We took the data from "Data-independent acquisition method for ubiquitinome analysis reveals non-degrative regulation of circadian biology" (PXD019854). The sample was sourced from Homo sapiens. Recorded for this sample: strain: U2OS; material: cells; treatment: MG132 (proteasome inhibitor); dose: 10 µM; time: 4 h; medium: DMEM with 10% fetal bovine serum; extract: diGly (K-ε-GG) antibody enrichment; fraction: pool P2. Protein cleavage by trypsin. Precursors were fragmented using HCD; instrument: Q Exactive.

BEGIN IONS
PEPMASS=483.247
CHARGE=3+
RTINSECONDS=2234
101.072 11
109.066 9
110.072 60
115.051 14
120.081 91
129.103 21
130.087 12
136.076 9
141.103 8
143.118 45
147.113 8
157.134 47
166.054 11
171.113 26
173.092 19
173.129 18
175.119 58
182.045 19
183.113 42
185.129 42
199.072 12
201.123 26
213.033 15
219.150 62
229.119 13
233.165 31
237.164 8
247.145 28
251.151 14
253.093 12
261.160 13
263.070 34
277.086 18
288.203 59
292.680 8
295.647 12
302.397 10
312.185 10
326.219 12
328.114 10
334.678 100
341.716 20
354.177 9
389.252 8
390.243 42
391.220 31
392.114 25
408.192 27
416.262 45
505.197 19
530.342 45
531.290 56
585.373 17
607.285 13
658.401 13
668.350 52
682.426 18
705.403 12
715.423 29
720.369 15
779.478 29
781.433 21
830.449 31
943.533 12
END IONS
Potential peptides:
1. LDM[Oxidation]EIDGQK[GG]LR (near certain)
Molecular formula: C59H102N18O22S | Calculated monoisotopic mass: 1446.7137 Da | Explained intensity: 19% | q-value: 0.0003 | From protein: SWI/SNF-related matrix-associated actin-dependent regulator of chromatin subfamily B member 1 (SMARCB1, Q12824) | Residues: 191-201
Assignments:
- imm. Q, 101.072
- y1, 175.119
- a2, 201.123
- b2, 229.119
- y2, 288.203
- b4, 505.197
- y3, 530.342
- y4, 658.401
- y5, 715.423
- y6, 830.449
- y7, 943.533